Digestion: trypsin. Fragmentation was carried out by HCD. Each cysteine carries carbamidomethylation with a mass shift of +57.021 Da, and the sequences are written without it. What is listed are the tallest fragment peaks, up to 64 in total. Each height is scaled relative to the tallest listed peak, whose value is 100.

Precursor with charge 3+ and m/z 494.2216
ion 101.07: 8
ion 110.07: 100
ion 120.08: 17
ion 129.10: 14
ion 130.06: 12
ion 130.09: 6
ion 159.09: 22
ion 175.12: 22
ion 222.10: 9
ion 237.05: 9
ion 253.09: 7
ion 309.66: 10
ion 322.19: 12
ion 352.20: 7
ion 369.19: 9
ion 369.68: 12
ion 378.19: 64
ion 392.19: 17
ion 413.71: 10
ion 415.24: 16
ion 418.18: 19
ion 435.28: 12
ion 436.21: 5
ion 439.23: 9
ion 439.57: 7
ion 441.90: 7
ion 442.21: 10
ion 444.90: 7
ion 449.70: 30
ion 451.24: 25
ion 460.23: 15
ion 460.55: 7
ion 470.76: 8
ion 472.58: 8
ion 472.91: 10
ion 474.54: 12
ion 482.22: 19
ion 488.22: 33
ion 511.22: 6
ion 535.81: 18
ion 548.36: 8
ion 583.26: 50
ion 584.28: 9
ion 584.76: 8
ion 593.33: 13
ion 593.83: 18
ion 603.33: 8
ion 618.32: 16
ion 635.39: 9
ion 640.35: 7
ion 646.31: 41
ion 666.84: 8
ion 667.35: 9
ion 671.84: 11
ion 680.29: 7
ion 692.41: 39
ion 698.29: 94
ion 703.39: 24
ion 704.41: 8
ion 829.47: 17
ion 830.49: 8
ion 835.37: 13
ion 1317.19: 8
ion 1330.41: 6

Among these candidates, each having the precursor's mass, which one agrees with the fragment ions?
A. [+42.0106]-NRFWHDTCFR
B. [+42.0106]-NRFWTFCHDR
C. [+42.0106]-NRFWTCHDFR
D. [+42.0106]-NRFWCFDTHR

Select A ([+42.0106]-NRFWHDTCFR). The b and y ions that match come to 12 for A, 6 for B, 7 for C and 6 for D.

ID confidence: very strong
Peak identities: 110.07 (imm(H)) | 120.08 (imm(F)) | 159.09 (imm(W)) | 175.12 (y1) | 222.10 (b3-NH3²⁺) | 253.09 (int(HD)) | 322.19 (y2) | 392.19 (b5²⁺) | 418.18 (y6²⁺) | 442.21 (b3-H2O) | 449.70 (b6²⁺) | 460.23 (b3) | 482.22 (y3) | 488.22 (parent-H2O³⁺) | 511.22 (y7²⁺) | 583.26 (y4) | 584.76 (y8²⁺) | 618.32 (a4) | 646.31 (b4) | 680.29 (y5-H2O) | 698.29 (y5)